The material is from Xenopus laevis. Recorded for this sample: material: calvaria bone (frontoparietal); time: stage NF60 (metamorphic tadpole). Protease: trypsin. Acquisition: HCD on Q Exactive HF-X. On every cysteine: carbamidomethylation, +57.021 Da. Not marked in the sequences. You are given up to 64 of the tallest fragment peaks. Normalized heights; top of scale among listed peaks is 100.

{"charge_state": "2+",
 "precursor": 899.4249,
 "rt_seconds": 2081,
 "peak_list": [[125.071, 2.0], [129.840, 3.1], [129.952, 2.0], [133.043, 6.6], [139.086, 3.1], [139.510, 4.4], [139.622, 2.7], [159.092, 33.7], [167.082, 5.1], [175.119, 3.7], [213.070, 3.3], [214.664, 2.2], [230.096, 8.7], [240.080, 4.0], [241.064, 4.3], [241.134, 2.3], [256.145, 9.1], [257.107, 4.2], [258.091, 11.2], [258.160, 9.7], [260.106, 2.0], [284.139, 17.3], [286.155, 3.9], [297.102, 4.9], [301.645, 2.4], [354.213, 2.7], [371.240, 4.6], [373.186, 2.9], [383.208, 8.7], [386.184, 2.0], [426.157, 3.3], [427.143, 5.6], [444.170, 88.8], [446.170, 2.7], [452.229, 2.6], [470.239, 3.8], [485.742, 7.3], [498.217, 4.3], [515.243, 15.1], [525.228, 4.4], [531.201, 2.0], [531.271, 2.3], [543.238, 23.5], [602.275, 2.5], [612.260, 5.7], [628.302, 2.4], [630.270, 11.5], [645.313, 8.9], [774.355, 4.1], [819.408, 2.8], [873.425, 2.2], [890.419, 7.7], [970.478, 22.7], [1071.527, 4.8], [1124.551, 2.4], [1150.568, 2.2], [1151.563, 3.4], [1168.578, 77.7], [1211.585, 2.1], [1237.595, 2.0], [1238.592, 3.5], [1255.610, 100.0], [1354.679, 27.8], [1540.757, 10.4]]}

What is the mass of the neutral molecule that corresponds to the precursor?
Subtract 1.00728 from the m/z and multiply the result by 2: 1796.835 Da.

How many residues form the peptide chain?
15 amino acid residues.

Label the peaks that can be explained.
y1 175.119
y3 371.240
y4 531.271
y5 645.313
y6 774.355
y7 873.425
y8 970.478
y8^2+ 485.742
y9 1071.527
y10 1168.578
y11 1255.610
y12 1354.679
y13 1540.757
y14^2+ 819.408
b2 258.091
b3 444.170
b4 543.238
b5 630.270
y3-17 354.213
y10-18 1150.568
y11-18 1237.595
y11-17 1238.592
b2-18 240.080
b3-18 426.157
b4-18 525.228
b5-18 612.260
a1 133.043
a2 230.096
a4 515.243
a5 602.275
parent-18^2+ 890.419
int(PW-28) 256.145
int(WV-28) 258.160
int(PW) 284.139
int(WV) 286.155
int(WVS) 373.186
int(PWV) 383.208
int(PWVS) 470.239
immonium W 159.092

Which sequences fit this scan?
CPWVSPTPVENCPVR
Probability correct: 0.99
Alternatives: nothing close

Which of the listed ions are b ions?
b2, b3, b4 and b5.

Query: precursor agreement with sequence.
Computed m/z 899.4242, giving +0.8 ppm error.